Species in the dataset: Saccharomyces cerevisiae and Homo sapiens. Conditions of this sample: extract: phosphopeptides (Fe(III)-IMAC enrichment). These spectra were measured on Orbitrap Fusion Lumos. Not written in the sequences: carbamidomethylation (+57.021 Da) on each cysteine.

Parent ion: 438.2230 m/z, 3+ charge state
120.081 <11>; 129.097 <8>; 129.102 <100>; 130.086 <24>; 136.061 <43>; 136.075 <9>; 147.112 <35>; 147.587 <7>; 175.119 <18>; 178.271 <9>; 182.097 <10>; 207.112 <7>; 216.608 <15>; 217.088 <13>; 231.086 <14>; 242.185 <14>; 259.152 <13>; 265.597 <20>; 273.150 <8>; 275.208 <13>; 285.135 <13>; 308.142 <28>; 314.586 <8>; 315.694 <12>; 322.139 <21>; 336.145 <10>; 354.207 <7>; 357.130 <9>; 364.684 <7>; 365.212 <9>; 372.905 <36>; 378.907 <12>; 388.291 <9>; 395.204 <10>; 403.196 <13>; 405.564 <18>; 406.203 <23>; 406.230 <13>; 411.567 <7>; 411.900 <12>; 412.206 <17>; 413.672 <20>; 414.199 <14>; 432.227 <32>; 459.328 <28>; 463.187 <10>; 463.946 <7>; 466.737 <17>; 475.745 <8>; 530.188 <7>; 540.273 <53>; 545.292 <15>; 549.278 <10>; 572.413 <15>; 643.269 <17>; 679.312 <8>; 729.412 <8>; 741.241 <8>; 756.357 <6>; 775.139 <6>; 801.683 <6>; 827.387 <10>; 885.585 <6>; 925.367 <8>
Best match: HRS(ph)S(ph)IIALKK, 0.99
PTMs: phosphorylation on S3 and phosphorylation on S4
Monoisotopic mass: 1311.6465 Da
Precursor neutral mass: 1311.647 Da
Fragment ions: [(129.10, "y1-H2O"), (130.09, "y1-NH3"), (147.11, "y1"), (147.59, "b2++"), (182.10, "b3-H3PO4++"), (231.09, "b3++"), (265.60, "b4-H3PO4++"), (275.21, "y2"), (314.59, "b4++"), (322.14, "b5-H3PO4++"), (388.29, "y3"), (405.56, "parent-H3PO4+++"), (414.20, "b7-H3PO4++"), (459.33, "y4"), (463.19, "b7++"), (530.19, "b4-H3PO4"), (572.41, "y5"), (643.27, "b5-H3PO4"), (741.24, "b5"), (756.36, "b6-H3PO4"), (827.39, "b7-H3PO4"), (925.37, "b7")]